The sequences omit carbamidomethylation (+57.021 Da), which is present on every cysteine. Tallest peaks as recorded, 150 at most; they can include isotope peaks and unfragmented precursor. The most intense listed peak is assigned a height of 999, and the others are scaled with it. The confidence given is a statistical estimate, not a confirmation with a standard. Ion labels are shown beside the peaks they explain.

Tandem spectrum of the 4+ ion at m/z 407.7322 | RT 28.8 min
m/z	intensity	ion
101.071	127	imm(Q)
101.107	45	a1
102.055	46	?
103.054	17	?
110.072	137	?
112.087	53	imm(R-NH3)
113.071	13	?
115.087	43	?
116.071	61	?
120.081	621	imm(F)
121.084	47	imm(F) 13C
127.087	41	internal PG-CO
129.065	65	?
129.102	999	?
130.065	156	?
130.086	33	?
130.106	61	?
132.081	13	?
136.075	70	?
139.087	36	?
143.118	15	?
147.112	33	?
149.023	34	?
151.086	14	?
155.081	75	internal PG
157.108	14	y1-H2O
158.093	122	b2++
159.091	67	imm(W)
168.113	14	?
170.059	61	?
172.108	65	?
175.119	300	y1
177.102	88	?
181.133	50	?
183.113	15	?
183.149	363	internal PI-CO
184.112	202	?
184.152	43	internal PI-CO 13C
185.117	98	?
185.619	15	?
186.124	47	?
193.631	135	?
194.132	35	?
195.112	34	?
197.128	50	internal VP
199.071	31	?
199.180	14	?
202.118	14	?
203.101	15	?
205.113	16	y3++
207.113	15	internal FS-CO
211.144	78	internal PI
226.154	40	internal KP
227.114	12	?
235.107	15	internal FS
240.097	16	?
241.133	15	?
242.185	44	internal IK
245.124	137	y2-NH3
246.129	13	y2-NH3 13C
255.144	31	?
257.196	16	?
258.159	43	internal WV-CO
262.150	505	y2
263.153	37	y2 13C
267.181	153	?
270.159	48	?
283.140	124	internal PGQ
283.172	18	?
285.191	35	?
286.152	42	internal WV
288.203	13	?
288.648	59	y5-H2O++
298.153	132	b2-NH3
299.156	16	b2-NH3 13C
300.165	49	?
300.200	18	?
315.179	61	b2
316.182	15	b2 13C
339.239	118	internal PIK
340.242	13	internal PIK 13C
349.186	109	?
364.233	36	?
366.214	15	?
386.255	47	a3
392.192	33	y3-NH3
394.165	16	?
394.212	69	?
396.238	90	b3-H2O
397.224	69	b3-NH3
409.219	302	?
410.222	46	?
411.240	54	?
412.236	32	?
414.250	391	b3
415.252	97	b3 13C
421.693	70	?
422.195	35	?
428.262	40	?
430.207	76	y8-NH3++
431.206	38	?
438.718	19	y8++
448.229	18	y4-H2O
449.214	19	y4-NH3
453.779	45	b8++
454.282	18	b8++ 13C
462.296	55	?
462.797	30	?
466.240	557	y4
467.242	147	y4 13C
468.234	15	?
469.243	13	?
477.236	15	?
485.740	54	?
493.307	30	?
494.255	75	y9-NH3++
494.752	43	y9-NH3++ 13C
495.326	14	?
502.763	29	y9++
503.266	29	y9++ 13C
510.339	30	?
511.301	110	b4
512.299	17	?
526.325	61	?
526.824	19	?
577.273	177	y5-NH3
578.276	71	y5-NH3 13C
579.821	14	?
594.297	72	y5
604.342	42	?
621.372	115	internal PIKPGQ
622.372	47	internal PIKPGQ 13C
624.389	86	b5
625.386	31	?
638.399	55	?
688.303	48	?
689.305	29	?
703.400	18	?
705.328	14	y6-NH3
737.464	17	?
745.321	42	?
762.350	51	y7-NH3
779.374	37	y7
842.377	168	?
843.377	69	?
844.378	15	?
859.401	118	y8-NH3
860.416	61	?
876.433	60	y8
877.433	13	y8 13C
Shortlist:
* KWVPIKPGQQGFSR (99%)
Error: +0.2 ppm | Share of listed intensity explained: 55% | Measured neutral mass: 1626.900 Da | Residues whose order the peaks leave open: K1-W2

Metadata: Derived from Homo sapiens. Sample details: material: peripheral blood mononuclear cells; treatment: inflammatory stimulation; extract: nuclear proteins; method: Q Exactive LC-MS/MS. Digestion of the proteins employed trypsin. Ion dissociation was performed by HCD.